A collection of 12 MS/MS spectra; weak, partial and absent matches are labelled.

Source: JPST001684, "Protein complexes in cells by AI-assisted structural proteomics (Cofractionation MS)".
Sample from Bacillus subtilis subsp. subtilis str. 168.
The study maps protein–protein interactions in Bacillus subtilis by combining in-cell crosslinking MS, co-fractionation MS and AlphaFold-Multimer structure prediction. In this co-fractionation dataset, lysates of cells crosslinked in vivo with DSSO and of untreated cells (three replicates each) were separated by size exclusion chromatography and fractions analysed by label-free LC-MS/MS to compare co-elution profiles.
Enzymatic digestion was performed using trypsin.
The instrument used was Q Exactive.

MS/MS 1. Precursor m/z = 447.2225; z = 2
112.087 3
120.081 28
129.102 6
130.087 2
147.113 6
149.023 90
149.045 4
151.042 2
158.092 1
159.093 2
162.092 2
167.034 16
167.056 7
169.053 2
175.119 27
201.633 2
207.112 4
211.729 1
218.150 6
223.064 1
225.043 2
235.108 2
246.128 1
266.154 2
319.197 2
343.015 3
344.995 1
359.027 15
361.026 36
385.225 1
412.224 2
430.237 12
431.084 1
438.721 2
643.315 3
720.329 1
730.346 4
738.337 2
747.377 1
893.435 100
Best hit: no peptide assigned

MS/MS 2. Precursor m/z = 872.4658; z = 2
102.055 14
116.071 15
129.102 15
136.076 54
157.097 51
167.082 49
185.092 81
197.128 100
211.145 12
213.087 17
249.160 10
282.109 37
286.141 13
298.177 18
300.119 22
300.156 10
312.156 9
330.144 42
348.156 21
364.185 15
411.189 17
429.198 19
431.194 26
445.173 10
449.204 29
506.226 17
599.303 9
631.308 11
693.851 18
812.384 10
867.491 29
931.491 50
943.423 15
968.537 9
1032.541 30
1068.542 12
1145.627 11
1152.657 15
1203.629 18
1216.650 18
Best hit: ELADVALTPEGLAGM(ox)IK 90%
Error: +2.6 ppm
Cleavages seen: 5 of 16
Order not shown by the fragments: E1-D4, P9-K17
Peak assignments: 931.491 = y9, 1032.541 = y10, 1145.627 = y11, 1216.650 = y12, 429.198 = b4, 599.303 = b6, 129.102 = y1-H2O, 867.491 = y9-CH4SO, 968.537 = y10-CH4SO, 1152.657 = y12-CH4SO, 411.189 = b4-H2O, 102.055 = a1

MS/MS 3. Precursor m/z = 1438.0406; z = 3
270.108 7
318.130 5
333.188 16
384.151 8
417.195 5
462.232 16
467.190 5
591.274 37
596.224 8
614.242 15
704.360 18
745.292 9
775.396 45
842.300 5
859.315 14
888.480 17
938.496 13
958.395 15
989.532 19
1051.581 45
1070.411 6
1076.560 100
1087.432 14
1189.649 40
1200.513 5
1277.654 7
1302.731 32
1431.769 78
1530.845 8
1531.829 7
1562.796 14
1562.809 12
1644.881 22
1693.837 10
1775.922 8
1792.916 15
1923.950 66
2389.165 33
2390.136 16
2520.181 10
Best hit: TTDVTGIIHLPEGVEMVMPGDNTEMNVELISTIAIEEGTR 99%
Error: +0.9 ppm
Cleavages seen: 22 of 39
Order not shown by the fragments: T1-D3, T5-H9, P11-E15, P19-E24, G38-R40
Peak assignments: 333.188 = y3, 462.232 = y4, 591.274 = y5, 704.360 = y6, 775.396 = y7, 888.480 = y8, 989.532 = y9, 1076.560 = y10, 1189.649 = y11, 1302.731 = y12, 1431.769 = y13, 1530.845 = y14, 1644.881 = y15, 1775.922 = y16, 2389.165 = y22, 2520.181 = y23, 318.130 = b3, 417.195 = b4, 938.496 = b9, 1051.581 = b10, 1562.809 = b15, 1693.837 = b16, 1792.916 = b17, 1923.950 = b18, 2390.136 = b23-H2O, 270.108 = PGD internal, 384.151 = PGDN internal, 614.242 = PGDNTE internal

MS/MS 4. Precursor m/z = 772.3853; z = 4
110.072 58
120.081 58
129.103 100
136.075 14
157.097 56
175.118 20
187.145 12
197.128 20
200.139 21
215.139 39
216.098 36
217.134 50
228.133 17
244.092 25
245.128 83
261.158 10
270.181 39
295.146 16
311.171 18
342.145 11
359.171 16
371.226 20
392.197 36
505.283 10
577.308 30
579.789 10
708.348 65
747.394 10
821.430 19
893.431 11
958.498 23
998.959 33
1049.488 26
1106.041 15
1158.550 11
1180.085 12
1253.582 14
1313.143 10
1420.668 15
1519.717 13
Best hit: not identified

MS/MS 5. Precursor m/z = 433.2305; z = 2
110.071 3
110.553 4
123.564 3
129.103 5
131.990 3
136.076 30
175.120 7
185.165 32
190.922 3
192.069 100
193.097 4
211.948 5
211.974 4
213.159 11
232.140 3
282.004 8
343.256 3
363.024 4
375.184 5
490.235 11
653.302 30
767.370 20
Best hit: VLYGSNGR 80%
Peak assignments: 175.120 = y1, 232.140 = y2, 490.235 = y5, 653.302 = y6, 213.159 = b2, 375.184 = y7-NH3 2+, 185.165 = a2, 136.076 = immonium Y

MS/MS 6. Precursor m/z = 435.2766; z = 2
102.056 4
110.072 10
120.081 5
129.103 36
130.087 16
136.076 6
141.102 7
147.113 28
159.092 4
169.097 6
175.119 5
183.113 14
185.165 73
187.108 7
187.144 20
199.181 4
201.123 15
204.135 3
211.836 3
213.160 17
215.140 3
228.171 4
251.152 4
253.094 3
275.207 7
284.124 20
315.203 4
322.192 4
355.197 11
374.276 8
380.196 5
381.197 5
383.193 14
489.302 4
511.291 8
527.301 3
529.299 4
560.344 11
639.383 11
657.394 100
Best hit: IVPIKDGK 60%
Peak assignments: 147.113 = y1, 204.135 = y2, 560.344 = y5, 657.394 = y6, 213.160 = b2, 129.103 = y1-H2O, 130.087 = y1-NH3, 187.108 = y2-NH3, 639.383 = y6-H2O, 185.165 = a2, 511.291 = PIKDG internal

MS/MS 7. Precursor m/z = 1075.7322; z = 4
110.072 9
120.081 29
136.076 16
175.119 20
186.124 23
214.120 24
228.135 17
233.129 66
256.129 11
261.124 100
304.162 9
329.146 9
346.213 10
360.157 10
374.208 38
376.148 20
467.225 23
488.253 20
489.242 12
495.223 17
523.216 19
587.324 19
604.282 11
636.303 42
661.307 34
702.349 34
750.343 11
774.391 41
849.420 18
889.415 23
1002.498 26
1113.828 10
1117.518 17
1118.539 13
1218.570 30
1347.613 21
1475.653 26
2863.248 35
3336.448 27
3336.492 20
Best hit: FDPYINVDPGTMSPYQHGEVFVTDDGAETDLDLGHYER 99%
Error: -0.4 ppm
Cleavages seen: 19 of 37
Order not shown by the fragments: F1-P3, P9-S13, P14-D25, G26-A27
Peak assignments: 175.119 = y1, 304.162 = y2, 467.225 = y3, 604.282 = y4, 661.307 = y5, 774.391 = y6, 889.415 = y7, 1002.498 = y8, 1117.518 = y9, 1218.570 = y10, 1347.613 = y11, 1475.653 = y13, 2863.248 = y25, 3336.492 = y30, 360.157 = b3, 523.216 = b4, 636.303 = b5, 750.343 = b6, 849.420 = b7, 495.223 = a4, 186.124 = NV-CO internal, 214.120 = NV internal, 228.135 = IN internal, 233.129 = PY-CO internal, 256.129 = PGT internal, 261.124 = PY internal, 329.146 = NVD internal, 346.213 = VFV internal, 374.208 = PYI internal, 376.148 = DPY internal, 488.253 = PYIN internal, 702.349 = PYINVD internal, 110.072 = immonium H, 120.081 = immonium F, 136.076 = immonium Y

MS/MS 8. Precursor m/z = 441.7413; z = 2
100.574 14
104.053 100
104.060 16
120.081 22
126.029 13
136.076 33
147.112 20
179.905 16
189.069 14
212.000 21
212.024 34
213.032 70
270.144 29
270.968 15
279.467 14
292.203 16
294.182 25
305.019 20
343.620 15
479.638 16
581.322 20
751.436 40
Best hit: MGISSLFK 90%
Error: -0.0 ppm
Cleavages seen: 5 of 7
Order not shown by the fragments: S4-L6
Peak assignments: 147.112 = y1, 294.182 = y2, 581.322 = y5, 751.436 = y7, 189.069 = b2, 104.053 = immonium M, 120.081 = immonium F

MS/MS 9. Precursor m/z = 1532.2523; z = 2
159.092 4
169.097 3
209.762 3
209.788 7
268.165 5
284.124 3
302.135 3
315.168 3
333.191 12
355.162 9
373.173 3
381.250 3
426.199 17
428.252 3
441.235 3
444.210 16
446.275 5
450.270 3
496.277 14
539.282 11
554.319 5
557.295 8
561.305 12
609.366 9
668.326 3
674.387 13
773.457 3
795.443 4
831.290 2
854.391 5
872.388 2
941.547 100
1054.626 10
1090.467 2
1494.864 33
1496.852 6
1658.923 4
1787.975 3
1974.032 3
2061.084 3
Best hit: none found

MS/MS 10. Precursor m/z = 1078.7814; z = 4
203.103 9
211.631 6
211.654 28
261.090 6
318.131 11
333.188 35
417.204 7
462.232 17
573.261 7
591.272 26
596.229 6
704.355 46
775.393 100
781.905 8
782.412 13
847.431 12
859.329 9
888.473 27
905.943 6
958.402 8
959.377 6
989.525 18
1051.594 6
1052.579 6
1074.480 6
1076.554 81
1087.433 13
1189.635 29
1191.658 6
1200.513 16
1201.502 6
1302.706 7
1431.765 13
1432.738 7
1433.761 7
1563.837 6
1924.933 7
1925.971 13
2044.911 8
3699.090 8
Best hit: TTDVTGIIHLPEGVEMVMPGDNTEMNVELISTIAIEEGTR 90%
Error: +0.1 ppm
Cleavages seen: 18 of 39
Order not shown by the fragments: T5-L10, P11-V14, V17-V27, G38-R40
Peak assignments: 333.188 = y3, 462.232 = y4, 591.272 = y5, 704.355 = y6, 775.393 = y7, 888.473 = y8, 989.525 = y9, 1076.554 = y10, 1189.635 = y11, 1302.706 = y12, 1431.765 = y13, 203.103 = b2, 318.131 = b3, 417.204 = b4, 1051.594 = b10, 1433.761 = b14, 781.905 = b15 2+, 847.431 = b16 2+, 1925.971 = b36 2+, 573.261 = y5-H2O, 261.090 = EM internal, 782.412 = b15 2+ 13C

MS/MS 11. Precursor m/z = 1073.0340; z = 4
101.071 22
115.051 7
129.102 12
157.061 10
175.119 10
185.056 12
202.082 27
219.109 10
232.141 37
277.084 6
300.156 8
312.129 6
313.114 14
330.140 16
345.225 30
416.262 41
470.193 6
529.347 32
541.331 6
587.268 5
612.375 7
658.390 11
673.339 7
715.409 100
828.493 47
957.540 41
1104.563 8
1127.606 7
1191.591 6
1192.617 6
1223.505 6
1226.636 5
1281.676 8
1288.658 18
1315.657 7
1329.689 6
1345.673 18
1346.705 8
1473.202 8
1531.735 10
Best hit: SNQGTC[+71.0371]YNQRPIVSVGDEVVKGEILADGPSM[+15.9949]ELGELALGR 90%
Peak assignments: 175.119 = y1, 232.141 = y2, 345.225 = y3, 416.262 = y4, 529.347 = y5, 658.390 = y6, 715.409 = y7, 828.493 = y8, 957.540 = y9, 1104.563 = y10, 1191.591 = y11, 1288.658 = y12, 1345.673 = y13, 673.339 = y13 2+, 1531.735 = y15, 202.082 = b2, 330.140 = b3, 1223.505 = b10, 1315.657 = b37 3+, 1127.606 = y11-CH4SO, 1281.676 = y13-CH4SO, 185.056 = b2-NH3, 312.129 = b3-H2O, 313.114 = b3-NH3, 470.193 = b5-H2O, 277.084 = M[+15.9949]E internal, 300.156 = GEI internal, 101.071 = immonium Q

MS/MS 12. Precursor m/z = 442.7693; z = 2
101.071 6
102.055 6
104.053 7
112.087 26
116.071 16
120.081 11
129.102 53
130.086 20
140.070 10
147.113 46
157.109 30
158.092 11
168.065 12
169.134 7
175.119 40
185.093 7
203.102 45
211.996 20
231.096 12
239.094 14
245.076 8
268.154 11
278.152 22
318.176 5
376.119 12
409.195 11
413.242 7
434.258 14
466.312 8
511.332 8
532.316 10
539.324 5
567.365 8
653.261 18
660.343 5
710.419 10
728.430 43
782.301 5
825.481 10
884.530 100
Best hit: not identified